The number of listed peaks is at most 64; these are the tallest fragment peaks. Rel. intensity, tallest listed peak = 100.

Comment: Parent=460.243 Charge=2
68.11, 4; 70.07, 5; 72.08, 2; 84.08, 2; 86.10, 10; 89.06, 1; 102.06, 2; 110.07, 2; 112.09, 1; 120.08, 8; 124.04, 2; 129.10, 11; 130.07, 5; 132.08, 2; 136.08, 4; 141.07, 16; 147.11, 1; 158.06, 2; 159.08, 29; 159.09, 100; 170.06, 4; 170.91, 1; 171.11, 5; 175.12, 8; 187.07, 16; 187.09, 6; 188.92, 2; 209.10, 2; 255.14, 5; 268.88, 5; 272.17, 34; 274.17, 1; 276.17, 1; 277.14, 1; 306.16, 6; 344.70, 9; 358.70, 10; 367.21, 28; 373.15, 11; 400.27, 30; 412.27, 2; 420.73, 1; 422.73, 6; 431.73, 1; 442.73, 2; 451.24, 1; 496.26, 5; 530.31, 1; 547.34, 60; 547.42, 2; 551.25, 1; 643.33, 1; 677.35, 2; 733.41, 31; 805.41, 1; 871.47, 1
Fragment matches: 175.12 is y1 | 272.17 is y2 | 400.27 is y3 | 547.34 is y4 | 274.17 is y4^2 | 733.41 is y5 | 367.21 is y5^2 | 431.73 is y6^2 | 187.07 is b2 | 373.15 is b3 | 255.14 is y2-17 | 530.31 is y4-17 | 358.70 is y5-17^2 | 422.73 is y6-18^2 | 159.08 is a2 | 451.24 is parent-18^2 | 276.17 is int(FK) | 70.07 is imm. P | 84.08 is imm. K-17 | 102.06 is imm. E | 112.09 is imm. R-17 | 120.08 is imm. F | 159.09 is imm. W
Possible sequences:
- GEWFKPR | firm
Modified residues: none
Elemental formula: C44H62N12O10
Monoisotopic mass: 918.4712 Da
Share of listed intensity explained: 77%
Order not shown by the fragments: none

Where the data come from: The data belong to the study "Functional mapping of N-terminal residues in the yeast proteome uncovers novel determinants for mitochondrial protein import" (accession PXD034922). The origin of the sample is Saccharomyces cerevisiae. Experimental condition: strain: BY4741; material: cells; genotype: ARD1-protein A tagged; treatment: bait Ard1p (NatA); extract: IgG affinity purification of translating ribosomes (sel-TRAP). Cleaved with trypsin. The instrument was Q Exactive, and the fragmentation method was HCD.